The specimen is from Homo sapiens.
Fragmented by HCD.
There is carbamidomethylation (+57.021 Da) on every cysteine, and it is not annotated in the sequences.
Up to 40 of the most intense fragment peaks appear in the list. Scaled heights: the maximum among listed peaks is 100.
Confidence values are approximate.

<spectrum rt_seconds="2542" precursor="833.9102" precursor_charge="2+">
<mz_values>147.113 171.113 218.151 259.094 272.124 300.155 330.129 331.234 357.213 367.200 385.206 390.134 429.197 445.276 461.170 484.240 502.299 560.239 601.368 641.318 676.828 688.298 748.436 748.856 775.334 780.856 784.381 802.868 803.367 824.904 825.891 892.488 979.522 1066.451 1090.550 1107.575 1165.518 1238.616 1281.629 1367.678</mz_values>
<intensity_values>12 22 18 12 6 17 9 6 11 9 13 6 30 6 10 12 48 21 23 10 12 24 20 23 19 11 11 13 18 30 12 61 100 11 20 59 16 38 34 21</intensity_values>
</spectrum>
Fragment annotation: {"y1": 147.113, "b2": 171.113, "y2": 218.151, "int. EE": 259.094, "b3": 300.155, "int. AEE": 330.129, "y3": 331.234, "int. EEM": 390.134, "b4": 429.197, "y4": 445.276, "int. AEEM": 461.170, "y5": 502.299, "b5": 560.239, "y6": 601.368, "b6": 688.298, "y7": 748.436, "y14^2": 748.856, "b7": 775.334, "y15^2": 784.381, "precursor-H2O^2": 824.904, "y9": 892.488, "y10": 979.522, "b10": 1066.451, "y11-NH3": 1090.550, "y11": 1107.575, "b11": 1165.518, "y12": 1238.616}
Matches:
#1 VAEEMQSGSFVGNLAK (0.99)
Mods: none; Formula: C71H115N19O25S; Error: +1.6 ppm; Share of listed intensity explained: 79%; Source protein: Protocadherin beta-11 (PCDHB11, Q9Y5F2); Organism: Homo sapiens; Neutral mass: 1665.806 Da; Residues the ladder does not order: G8-S9